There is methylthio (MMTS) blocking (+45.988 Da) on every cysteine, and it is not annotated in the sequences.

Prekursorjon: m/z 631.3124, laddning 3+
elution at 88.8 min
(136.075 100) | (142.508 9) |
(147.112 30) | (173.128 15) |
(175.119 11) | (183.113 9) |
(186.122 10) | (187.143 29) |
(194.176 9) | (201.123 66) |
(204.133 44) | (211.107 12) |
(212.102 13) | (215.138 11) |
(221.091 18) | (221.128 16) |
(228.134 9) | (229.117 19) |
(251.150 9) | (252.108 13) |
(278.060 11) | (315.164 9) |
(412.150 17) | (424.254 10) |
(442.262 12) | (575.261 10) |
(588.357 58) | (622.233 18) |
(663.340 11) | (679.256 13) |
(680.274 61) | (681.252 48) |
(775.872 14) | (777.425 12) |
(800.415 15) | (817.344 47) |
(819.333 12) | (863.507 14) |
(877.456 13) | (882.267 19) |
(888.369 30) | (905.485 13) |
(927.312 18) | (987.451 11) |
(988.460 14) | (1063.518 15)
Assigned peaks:
ion	m/z
y1	147.11
y2	204.13
y6	680.27
y7	817.34
y8	888.37
y9	987.45
y14^2	775.87
b2	229.12
b7	777.43
b8	905.49
y2-H2O	186.12
y3-NH3	315.16
b2-H2O	211.11
a2	201.12
Match: EVIHNLAQVAHCQAQGK (prob. 0.99)
Elemental formula: C79H130N26O24S2 | Error: -2.1 ppm | Intensity explained: 39% | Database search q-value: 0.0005 | Protein: Phosphomevalonate kinase (ERG8, P24521) | Measured neutral mass: 1890.915 Da | Order not shown by the fragments: E1-V2, H4-A7, C12-Q15

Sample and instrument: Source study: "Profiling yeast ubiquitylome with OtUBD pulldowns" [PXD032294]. Origin (species): Saccharomyces cerevisiae. Experimental condition: material: whole cell lysate, affinity pulldown eluate; medium: YPD; time: mid-exponential phase. Proteolytic enzyme: trypsin. Analysis was carried out on Q Exactive.